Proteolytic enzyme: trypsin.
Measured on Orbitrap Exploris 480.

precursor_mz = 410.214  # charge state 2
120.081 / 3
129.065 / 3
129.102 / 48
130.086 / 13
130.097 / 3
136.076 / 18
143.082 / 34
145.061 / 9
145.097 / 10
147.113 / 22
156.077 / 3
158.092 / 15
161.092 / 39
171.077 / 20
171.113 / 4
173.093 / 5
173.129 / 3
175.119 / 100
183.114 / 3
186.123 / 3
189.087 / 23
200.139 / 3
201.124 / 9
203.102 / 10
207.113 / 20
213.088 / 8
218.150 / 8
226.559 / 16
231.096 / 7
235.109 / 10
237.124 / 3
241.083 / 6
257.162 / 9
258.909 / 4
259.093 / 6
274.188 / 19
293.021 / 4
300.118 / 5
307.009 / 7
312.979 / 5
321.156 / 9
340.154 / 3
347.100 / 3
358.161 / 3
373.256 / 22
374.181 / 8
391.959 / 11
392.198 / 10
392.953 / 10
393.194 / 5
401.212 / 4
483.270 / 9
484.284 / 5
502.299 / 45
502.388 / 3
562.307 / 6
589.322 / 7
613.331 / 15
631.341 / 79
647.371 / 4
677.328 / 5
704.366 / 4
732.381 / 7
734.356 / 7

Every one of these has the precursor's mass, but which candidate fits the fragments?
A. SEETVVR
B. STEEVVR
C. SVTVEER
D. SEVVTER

(B)
Looking at matched b and y ions, we get 4 for A, 6 for B, 2 for C and 2 for D.

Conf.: high
Peak annotations: y_1-NH3 = 158.092 | a_2 = 161.092 | b_2-H2O = 171.077 | y_1 = 175.119 | b_2 = 189.087 | int(TE-CO) = 203.102 | int(TE-H2O) = 213.088 | int(TE) = 231.096 | int(EE-H2O) = 241.083 | y_2-NH3 = 257.162 | int(EE) = 259.093 | y_2 = 274.188 | b_3-H2O = 300.118 | int(EEV) = 358.161 | y_3 = 373.256 | precursor-H2O^2 = 401.212 | y_4-H2O = 484.284 | y_4 = 502.299 | y_5-H2O = 613.331 | y_5 = 631.341